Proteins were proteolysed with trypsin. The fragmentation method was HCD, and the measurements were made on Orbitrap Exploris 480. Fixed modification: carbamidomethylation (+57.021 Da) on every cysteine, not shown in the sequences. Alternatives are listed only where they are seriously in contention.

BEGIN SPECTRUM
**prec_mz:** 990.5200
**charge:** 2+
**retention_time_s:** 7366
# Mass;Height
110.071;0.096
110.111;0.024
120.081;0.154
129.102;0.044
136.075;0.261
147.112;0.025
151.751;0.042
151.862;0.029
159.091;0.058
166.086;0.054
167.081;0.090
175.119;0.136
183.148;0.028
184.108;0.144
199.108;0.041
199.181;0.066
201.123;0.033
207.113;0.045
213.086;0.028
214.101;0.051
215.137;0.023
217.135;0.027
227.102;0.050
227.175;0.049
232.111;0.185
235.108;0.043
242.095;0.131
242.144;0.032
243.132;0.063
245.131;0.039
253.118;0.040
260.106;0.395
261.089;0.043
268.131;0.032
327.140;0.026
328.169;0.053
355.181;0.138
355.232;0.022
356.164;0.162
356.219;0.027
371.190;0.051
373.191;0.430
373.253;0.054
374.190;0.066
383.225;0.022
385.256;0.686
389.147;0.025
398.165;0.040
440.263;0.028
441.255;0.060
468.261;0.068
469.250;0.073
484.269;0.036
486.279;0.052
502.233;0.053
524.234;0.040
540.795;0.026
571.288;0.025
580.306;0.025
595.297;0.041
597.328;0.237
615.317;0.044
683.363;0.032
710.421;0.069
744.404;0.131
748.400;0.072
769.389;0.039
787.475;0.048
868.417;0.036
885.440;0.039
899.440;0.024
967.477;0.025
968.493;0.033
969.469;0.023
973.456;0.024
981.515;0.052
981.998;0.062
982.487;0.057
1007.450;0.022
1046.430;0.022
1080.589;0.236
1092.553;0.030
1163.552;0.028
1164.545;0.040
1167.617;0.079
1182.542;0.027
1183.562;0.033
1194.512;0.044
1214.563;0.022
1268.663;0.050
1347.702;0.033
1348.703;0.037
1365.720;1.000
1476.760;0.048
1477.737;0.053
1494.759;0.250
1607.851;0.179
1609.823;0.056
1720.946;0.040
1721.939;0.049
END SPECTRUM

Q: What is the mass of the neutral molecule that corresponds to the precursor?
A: The m/z less the proton mass (1.00728), all multiplied by 2, is 1979.025 Da.

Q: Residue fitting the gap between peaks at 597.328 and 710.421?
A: Gap: 113.093 | Match: leucine or isoleucine (L/I) | Residue mass: 113.084

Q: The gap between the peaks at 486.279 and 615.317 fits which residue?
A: Peak-to-peak difference 129.038; matches glutamate (E), residue mass 129.043.

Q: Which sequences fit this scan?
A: QMIIEPTSPCLLPDPLR
Conf.: near certain, 99%
Other contenders: none found

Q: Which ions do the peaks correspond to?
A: 175.119 -> y1+, 385.256 -> y3+, 597.328 -> y5+, 710.421 -> y6+, 1080.589 -> y9+, 540.795 -> y9++, 1167.617 -> y10+, 1268.663 -> y11+, 1365.720 -> y12+, 683.363 -> y12++, 1494.759 -> y13+, 1607.851 -> y14+, 1720.946 -> y15+, 260.106 -> b2+, 373.191 -> b3+, 486.279 -> b4+, 615.317 -> b5+, 580.306 -> y5-NH3+, 1347.702 -> y12-H2O+, 1348.703 -> y12-NH3+, 1476.760 -> y13-H2O+, 1477.737 -> y13-NH3+, 242.095 -> b2-H2O+, 355.181 -> b3-H2O+, 356.164 -> b3-NH3+, 468.261 -> b4-H2O+, 469.250 -> b4-NH3+, 232.111 -> a2+, 981.515 -> precursor-H2O++, 981.998 -> precursor-NH3++, 199.108 -> int. PT, 199.181 -> int. II-CO, 213.086 -> int. PD, 215.137 -> int. IE-CO, 217.135 -> int. MI-CO, 227.102 -> int. EP, 227.175 -> int. II, 243.132 -> int. IE, 245.131 -> int. MI, 356.219 -> int. IIE, 1721.939 -> y15+ 13C

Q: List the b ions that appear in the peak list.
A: b2, b3, b4 and b5.